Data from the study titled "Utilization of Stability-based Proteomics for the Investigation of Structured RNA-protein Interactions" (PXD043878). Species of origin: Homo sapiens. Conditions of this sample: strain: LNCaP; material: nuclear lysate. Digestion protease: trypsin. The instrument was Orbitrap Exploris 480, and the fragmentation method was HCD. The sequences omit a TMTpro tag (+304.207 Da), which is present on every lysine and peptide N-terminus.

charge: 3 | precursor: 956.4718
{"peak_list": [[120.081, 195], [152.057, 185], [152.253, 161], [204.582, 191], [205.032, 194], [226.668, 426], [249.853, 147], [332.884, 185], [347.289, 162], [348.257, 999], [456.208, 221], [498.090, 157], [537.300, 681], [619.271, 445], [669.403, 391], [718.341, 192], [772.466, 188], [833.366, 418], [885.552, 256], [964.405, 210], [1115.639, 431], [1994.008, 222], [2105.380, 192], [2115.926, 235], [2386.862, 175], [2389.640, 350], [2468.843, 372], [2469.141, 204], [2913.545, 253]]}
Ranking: {"C[Trioxidation]YVDMSTVDADTVTELAQVIVSR": "tentative, 40%"}
Neutral mass: 2866.394 Da
Fragment annotation: 456.208: b1; 619.271: b2; 718.341: b3; 772.466: y7; 833.366: b4; 885.552: y8; 964.405: b5; 1115.639: y10